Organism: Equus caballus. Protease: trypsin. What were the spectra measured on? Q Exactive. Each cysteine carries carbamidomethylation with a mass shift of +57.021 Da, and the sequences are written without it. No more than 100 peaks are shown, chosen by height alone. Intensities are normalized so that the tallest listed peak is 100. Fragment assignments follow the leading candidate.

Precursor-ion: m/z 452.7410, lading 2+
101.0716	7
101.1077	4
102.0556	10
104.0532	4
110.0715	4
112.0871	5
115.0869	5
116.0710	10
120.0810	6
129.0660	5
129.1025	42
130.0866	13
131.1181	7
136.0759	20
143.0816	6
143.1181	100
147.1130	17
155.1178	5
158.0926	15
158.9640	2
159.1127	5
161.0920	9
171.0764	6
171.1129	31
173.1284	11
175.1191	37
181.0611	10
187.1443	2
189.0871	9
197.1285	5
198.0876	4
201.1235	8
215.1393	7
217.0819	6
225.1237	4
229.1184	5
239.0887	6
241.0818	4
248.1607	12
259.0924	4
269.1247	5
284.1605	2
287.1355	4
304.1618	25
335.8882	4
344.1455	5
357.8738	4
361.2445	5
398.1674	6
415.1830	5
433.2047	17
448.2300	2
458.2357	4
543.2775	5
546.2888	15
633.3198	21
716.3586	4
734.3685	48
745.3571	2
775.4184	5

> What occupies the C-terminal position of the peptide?
Arginine [R].

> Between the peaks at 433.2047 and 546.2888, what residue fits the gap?
The observed gap, 113.0841, agrees with the residue mass of leucine or isoleucine (L/I), 113.0841.

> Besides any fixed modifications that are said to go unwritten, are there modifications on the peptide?
Nope.

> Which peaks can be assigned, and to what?
175.12 = y1, 304.16 = y2, 433.20 = y3, 546.29 = y4, 633.32 = y5, 734.37 = y6, 171.11 = b2, 158.09 = y1-NH3, 287.14 = y2-NH3, 716.36 = y6-H2O, 143.12 = a2, 161.09 = TS-CO internal, 171.08 = TS-H2O internal, 173.13 = VT-CO internal, 189.09 = TS internal, 201.12 = VT internal, 241.08 = EE-H2O internal, 259.09 = EE internal, 102.06 = imm E, 112.09 = imm R-NH3

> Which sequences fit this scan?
{"AVTSIEER": "99%"}

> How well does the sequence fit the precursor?
Computed m/z 452.7404, giving +1.4 ppm error.

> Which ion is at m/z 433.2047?
m/z 433.2047 is labelled y3, which refers to the last 3 residues (EER), charge 1+.

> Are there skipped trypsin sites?
Count: 0.

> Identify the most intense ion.
The peak at m/z 143.1181 is assigned to a2, which represents the first 2 residues (AV), charge 1+, minus CO.